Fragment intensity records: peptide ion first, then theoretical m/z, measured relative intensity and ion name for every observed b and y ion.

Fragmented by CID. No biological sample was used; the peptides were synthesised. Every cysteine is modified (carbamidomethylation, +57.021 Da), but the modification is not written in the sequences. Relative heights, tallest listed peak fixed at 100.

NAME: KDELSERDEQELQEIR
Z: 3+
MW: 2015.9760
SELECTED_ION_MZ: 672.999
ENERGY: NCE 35
# m/z|intensità|assegnazione
209.126|1|y3^2
244.129|2|b2
273.156|1|y4^2
287.148|1|b5^2
288.203|16|y2
373.172|1|b3
417.246|2|y3
458.248|1|y7^2
486.256|1|b4
487.233|6|b8^2
545.304|6|y4
551.754|4|b9^2
573.288|1|b5
580.283|1|y9^2
615.784|2|b10^2
658.334|15|y10^2
658.388|15|y5
680.305|1|b11^2
702.330|1|b6
722.855|4|y11^2
736.847|5|b12^2
766.371|24|y12^2
787.431|4|y6
800.876|6|b13^2
822.913|20|y13^2
858.432|1|b7
865.397|27|b14^2
887.434|38|y14^2
915.489|5|y7
921.939|2|b15^2
944.948|100|y15^2
973.458|1|b8
1044.532|5|y8
1102.501|1|b9
1159.559|1|y9
1230.560|1|b10
1359.602|1|b11
1444.703|1|y11
1472.686|1|b12
1600.745|1|b13
$$$$

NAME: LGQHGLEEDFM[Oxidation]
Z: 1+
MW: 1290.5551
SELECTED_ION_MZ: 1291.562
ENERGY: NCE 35
# m/z|intensità|assegnazione
428.149|1|y3
436.230|3|b4
493.252|4|b5
557.191|1|y4
606.336|13|b6
686.234|1|y5
735.378|26|b7
799.318|1|y6
856.339|8|y7
864.421|29|b8
979.448|93|b9
993.398|27|y8
1121.457|1|y9
1126.516|100|b10
1178.478|4|y10
$$$$

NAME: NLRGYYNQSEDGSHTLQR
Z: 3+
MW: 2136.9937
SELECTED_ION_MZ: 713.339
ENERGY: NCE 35
# m/z|intensità|assegnazione
208.634|1|y3^2
221.132|1|b4^2
228.134|2|b2
259.158|1|y4^2
303.178|17|y2
327.688|24|y5^2
371.204|9|y6^2
384.195|14|b6^2
384.235|14|b3
399.714|64|y7^2
416.262|38|y3
441.217|17|b7^2
441.257|17|b4
457.228|34|y8^2
505.246|27|b8^2
517.309|100|y4
521.749|7|y9^2
548.762|14|b9^2
565.265|26|y10^2
604.320|43|b5
613.283|6|b10^2
629.295|9|y11^2
654.368|60|y5
670.797|7|b11^2
686.316|20|y12^2
699.308|9|b12^2
741.400|25|y6
767.383|54|b6
798.422|63|y7
811.353|32|b14^2
849.379|3|y14^2
861.877|29|b15^2
877.890|11|y15^2
881.426|52|b7
913.449|82|y8
918.419|18|b16^2
955.941|5|y16^2
982.448|50|b17^2
1009.485|38|b8
1012.483|2|y17^2
1042.491|43|y9
1096.517|14|b9
1129.523|45|y10
1225.560|20|b10
1257.582|1|y11
1340.587|47|b11
1371.625|1|y12
1397.608|6|b12
1484.640|10|b13
1621.699|1|b14
1722.747|1|b15
1835.831|1|b16
$$$$